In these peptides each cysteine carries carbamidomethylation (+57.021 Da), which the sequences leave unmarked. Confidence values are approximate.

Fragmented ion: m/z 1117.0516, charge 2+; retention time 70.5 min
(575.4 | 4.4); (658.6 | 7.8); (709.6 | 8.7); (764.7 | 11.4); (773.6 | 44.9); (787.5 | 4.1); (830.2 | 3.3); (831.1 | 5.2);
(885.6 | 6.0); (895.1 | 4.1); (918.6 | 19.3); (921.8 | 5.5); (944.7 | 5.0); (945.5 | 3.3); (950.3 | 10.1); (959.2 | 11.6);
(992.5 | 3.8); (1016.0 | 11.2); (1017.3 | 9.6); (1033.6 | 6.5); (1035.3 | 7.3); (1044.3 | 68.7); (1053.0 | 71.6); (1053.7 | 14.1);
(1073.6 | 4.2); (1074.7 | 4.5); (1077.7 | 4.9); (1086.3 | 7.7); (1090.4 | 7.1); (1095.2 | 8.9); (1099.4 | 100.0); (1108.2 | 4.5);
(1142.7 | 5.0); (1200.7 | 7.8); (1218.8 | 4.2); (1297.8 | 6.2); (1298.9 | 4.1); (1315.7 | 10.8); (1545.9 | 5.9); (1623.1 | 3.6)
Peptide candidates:
1) EAGVSEDTRVRDLTEEELGK, probability 99%
Mods: none
Formula: C91H153N27O38
Theoretical neutral mass: 2232.0870 Da
Mass error: +0.7 ppm
Bonds covered: 11 of 19
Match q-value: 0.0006
Source protein: Small ribosomal subunit protein uS13 (rpsM, P20282)
Stretches of unproven order: G3-E6, T8-R9, V10-R11, L13-E15
Fragment annotation: y19 2+ = 1053.0, b19 2+ = 1044.3, y13 2+ = 773.6, y8 = 918.6, b17 2+ = 959.2, y13-H2O 2+ = 764.7, b18 2+ = 1016.0, b12 = 1315.7, y18 2+ = 1017.3, b11 = 1200.7, y9 = 1033.6, b12-H2O = 1297.8, y13 = 1545.9, y14 2+ = 831.1, precursor-H2O 2+ = 1108.2, y5 = 575.4, y7-H2O = 787.5, b12-H2O isotope = 1298.9, b9 = 945.5

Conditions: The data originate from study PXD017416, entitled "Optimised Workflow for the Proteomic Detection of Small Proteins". The sample analysed here came from Bacillus subtilis subsp. subtilis str. 168. The digesting enzyme was trypsin. Fragmentation: CID. MS2 resolution: low (0.5 m/z tolerance).